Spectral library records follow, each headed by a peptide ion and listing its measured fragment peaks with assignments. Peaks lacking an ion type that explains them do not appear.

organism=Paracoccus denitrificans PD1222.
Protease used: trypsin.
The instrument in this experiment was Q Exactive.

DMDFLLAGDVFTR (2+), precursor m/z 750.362
104.053 [45] <Imm-M>
120.081 [282] <Imm-F>
129.066 [27] <int. AG>
175.119 [275] <y(1)>
185.129 [38] <int. LA>
199.180 [50] <int. LL-CO>
219.080 [348] <a(2)>
227.176 [28] <int. LL>
233.165 [100] <int. FL-CO>
235.108 [141] <int. DF-CO>
242.150 [96] <int. LAG>
247.075 [414] <b(2)>
261.160 [114] <int. FL>
263.103 [173] <int. DF>
276.168 [48] <y(2)>
362.102 [944] <b(3)>
376.188 [147] <int. DFL>
394.144 [37] <int. MDF>
423.234 [100] <y(3)>
481.177 [161] <a(4)>
489.273 [28] <int. DFLL>
509.171 [214] <b(4)>
522.305 [371] <y(4)>
594.257 [31] <a(5)>
622.253 [96] <b(5)>
637.332 [36] <y(5)>
694.352 [634] <y(6)>
765.389 [999] <y(7)>
878.475 [920] <y(8)>
974.530 [32] <y(9)-NH3>
991.562 [313] <y(9)>
1138.621 [81] <y(10)>
1253.655 [79] <y(11)>
Probability: 0.99

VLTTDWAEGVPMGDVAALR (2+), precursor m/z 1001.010
159.093 [33] <Imm-W>
175.119 [67] <y(1)>
185.165 [67] <a(2)>
213.160 [107] <b(2)>
314.208 [26] <b(3)>
359.241 [15] <y(3)>
397.243 [31] <b(4)-H2O>
403.161 [30] <int. TDW>
430.278 [17] <y(4)>
431.213 [28] <int. LTTD>
512.272 [31] <b(5)-H2O>
529.347 [99] <y(5)>
530.281 [32] <b(5)>
701.395 [29] <y(7)>
716.357 [33] <b(6)>
769.389 [15] <b(7)-H2O>
787.396 [29] <b(7)>
912.462 [42] <y(9)-NH3>
929.488 [999] <y(9)>
973.464 [38] <b(9)>
1028.558 [73] <y(10)>
1085.579 [285] <y(11)>
1214.619 [195] <y(12)>
1285.658 [227] <y(13)>
1471.743 [91] <y(14)>
1586.756 [40] <y(15)>
1687.804 [15] <y(16)>
Probability: 0.99

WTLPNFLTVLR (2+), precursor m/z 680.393
120.081 [149] <Imm-F>
159.092 [350] <Imm-W>
175.119 [71] <y(1)>
212.103 [137] <int. PN>
215.140 [181] <int. TL>
260.139 [118] <a(2)>
270.124 [697] <b(2)-H2O>
288.135 [200] <b(2)>
359.172 [56] <int. PNF>
383.207 [126] <b(3)-H2O>
480.287 [70] <y(8)^2>
488.318 [170] <y(4)>
601.403 [66] <y(5)>
748.469 [60] <y(6)>
862.507 [115] <y(7)>
959.568 [999] <y(8)>
1072.644 [172] <y(9)>
1173.683 [44] <y(10)>
Probability: 0.99

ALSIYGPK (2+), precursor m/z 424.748
70.066 [124] <Imm-P>
84.082 [46] <Imm-K-NH3>
86.097 [999] <Imm-L/I>
129.103 [75] <y(1)-H2O>
130.087 [27] <y(1)-NH3>
136.076 [91] <Imm-Y>
147.113 [77] <y(1)>
155.081 [24] <int. GP>
157.134 [888] <a(2)>
173.129 [53] <int. LS-CO>
185.129 [208] <b(2)>
201.124 [67] <int. LS>
226.155 [49] <y(2)-H2O>
244.166 [155] <y(2)>
249.160 [64] <int. IY-CO>
254.150 [17] <b(3)-H2O>
272.161 [15] <b(3)>
277.154 [30] <int. IY>
301.187 [180] <y(3)>
464.251 [188] <y(4)>
577.336 [48] <y(5)>
664.367 [489] <y(6)>
777.453 [29] <y(7)>
Probability: 0.99

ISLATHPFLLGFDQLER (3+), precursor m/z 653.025
157.134 [86] <int. LA-CO>
173.129 [391] <a(2)>
175.119 [361] <y(1)>
183.112 [40] <b(2)-H2O>
185.128 [48] <int. LA>
201.124 [444] <b(2)>
217.134 [57] <int. PF-CO>
227.176 [82] <int. LL>
239.114 [120] <int. TH>
244.092 [47] <int. DQ>
245.129 [85] <int. PF>
272.163 [42] <int. SLA>
296.195 [92] <b(3)-H2O>
304.162 [104] <y(2)>
310.152 [129] <int. ATH>
417.246 [119] <y(3)>
423.234 [121] <int. LATH>
528.276 [40] <y(4)-NH3>
545.305 [370] <y(4)>
623.354 [44] <b(6)>
660.333 [294] <y(5)>
727.384 [95] <y(12)-H2O^2>
736.389 [104] <y(12)^2>
807.399 [151] <y(6)>
822.432 [47] <y(14)^2>
849.464 [48] <b(8)-H2O>
864.422 [681] <y(7)>
867.469 [135] <b(8)>
878.971 [140] <y(15)^2>
922.491 [255] <y(16)^2>
952.562 [47] <a(9)>
977.508 [212] <y(8)>
980.558 [190] <b(9)>
1090.594 [52] <y(9)>
1237.659 [49] <y(10)>
1334.712 [999] <y(11)>
Probability: 0.99